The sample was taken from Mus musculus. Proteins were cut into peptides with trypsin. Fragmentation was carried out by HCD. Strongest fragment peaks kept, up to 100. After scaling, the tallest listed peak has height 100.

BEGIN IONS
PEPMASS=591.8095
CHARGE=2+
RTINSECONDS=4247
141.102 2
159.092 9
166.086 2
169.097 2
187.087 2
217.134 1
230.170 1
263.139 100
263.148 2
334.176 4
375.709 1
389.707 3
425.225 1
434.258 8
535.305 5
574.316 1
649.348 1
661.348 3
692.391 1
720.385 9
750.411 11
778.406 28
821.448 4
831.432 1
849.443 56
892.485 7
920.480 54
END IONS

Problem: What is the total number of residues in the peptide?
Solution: The peptide is 8 residues long.

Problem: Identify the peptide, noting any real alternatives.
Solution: (+304.21)-ETGWAAPF, very strong

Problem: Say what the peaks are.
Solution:
141.102,int. AP-CO
159.092,imm. W
166.086,y1
169.097,int. AP
263.139,y2
334.176,y3
434.258,b1
535.305,b2
574.316,b3-H2O
750.411,a4
778.406,b4
821.448,a5
831.432,b5-H2O
849.443,b5
892.485,a6
920.480,b6

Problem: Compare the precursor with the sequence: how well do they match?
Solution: From the calculated m/z, 591.8094, an error of +0.2 ppm follows.